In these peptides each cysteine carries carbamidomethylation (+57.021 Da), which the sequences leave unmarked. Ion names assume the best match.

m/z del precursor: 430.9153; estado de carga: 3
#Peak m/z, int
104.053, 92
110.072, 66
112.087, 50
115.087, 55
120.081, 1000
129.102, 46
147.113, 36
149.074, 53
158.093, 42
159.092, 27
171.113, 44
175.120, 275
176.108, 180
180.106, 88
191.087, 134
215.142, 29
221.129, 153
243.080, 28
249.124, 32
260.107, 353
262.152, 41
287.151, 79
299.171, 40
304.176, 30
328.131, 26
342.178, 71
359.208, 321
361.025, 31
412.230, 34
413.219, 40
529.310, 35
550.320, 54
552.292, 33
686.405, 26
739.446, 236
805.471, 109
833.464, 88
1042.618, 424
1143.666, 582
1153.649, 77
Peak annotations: 112.087 [immonium R-17], 120.081 [immonium F], 158.093 [y1-17], 171.113 [int. AV], 175.120 [y1], 180.106 [y3^2], 221.129 [a2], 249.124 [b2], 262.152 [y2], 304.176 [int. FR], 342.178 [y3-17], 359.208 [y3], 529.310 [y5], 552.292 [b4], 739.446 [y7], 805.471 [a7], 833.464 [b7], 1042.618 [y9], 1143.666 [y10]
Proposed peptide: FTFRPLAVPSR (99%)
Monoisotopic mass: 1289.7244 Da
Mass error: -0.3 ppm
Explained intensity: 71%
Neutral mass: 1289.724 Da
Specificity: one end was not made by the enzyme
Residues the ladder does not order: F3-R4, P5-L6

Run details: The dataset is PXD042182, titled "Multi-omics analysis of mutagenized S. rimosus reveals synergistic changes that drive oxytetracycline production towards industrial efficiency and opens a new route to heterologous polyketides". The sample is from Streptomyces rimosus subsp. rimosus. The sample: material: cells. The proteins were cleaved with trypsin. The instrument was Q Exactive HF. Where isotope peaks gave a fragment's charge, it was converted to its singly charged m/z.